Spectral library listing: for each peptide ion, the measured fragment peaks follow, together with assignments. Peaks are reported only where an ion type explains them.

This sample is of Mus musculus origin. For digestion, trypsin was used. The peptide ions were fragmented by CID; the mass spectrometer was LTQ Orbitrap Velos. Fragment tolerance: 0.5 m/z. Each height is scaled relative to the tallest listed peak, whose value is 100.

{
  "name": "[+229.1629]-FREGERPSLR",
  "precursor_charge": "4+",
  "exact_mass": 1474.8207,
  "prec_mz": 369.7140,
  "x": [175.15, 288.20, 335.61, 360.57, 375.37, 407.84, 472.35],
  "int": [8, 10, 40, 100, 10, 21, 37],
  "label": ["y1", "y2", "b6+++", "b4++", "y3", "y7++", "y4 or y8++"]
}
Confidence: 0.98

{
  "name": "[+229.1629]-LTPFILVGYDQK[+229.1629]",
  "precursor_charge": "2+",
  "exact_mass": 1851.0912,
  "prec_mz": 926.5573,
  "x": [343.30, 376.22, 444.22, 487.27, 504.42, 688.44, 782.40, 801.52, 802.51, 839.41, 914.58, 917.67, 938.48, 1051.58, 1052.57, 1070.67, 1348.68, 1408.76, 1409.72, 1509.71, 1510.78],
  "int": [19, 17, 21, 16, 39, 14, 15, 45, 23, 71, 18, 61, 20, 62, 10, 22, 60, 100, 19, 35, 11],
  "label": ["b1", "y1", "b2", "y2-NH3", "y2", "b4", "y4", "b5", "b5 M+1", "y5", "b6", "precursor-H2O++", "y6", "y7", "y7 M+1", "b8", "b10", "y10", "y10 M+1", "y11", "y11 M+1"]
}
Confidence: 0.99